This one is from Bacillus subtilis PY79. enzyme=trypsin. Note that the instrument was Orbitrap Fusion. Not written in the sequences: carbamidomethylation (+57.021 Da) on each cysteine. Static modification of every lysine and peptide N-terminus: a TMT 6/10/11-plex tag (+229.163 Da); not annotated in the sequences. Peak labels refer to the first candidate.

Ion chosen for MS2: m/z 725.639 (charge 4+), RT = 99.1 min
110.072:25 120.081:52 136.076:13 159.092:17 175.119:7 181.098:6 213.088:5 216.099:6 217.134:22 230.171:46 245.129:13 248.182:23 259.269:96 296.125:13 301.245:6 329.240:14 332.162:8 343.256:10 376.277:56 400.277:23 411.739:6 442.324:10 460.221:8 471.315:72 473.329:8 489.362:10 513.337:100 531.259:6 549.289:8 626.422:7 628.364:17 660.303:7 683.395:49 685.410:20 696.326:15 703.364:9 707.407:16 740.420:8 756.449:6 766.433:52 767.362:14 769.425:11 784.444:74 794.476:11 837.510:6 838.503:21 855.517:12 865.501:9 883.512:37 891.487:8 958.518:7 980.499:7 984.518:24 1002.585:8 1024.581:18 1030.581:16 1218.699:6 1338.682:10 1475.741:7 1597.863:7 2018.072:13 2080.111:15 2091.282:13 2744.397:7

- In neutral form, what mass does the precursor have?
  It comes to 2898.527 Da, via (m/z − 1.00728) × 4.

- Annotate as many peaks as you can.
  - y1 +K, 376.277
- y2 +H, 513.337
- y3 +N[Deamidated], 628.364
- y5 +LP, 838.503
- y6 +W, 1024.581
- b1 +V, 329.240
- b2 +A, 400.277
- b3 +A, 471.315
- b5 +PD, 683.395
- b6 +T, 784.444
- b7 +V, 883.512
- b8 +F, 1030.581
- y4-H2O, 707.407
- b6-H2O, 766.433
- b7-H2O, 865.501
- a1, 301.245
- a6, 756.449
- a7, 855.517
- a8, 1002.585
- internal-PD, 213.088
- internal-SQ, 216.099
- internal-FP-CO, 217.134
- internal-FP, 245.129
- internal-PFS, 332.162
- internal-PFSQ, 460.221
- internal-PFSQA, 531.259
- internal-PFSQAE, 660.303
- imm. H, 110.072
- imm. F, 120.081
- imm. W, 159.092
- tag ion, 230.171

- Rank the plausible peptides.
  VAAPDTVFPFSQAESVWLPN[Deamidated]HK 99%

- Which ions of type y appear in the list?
  y1, y2, y3, y5 and y6.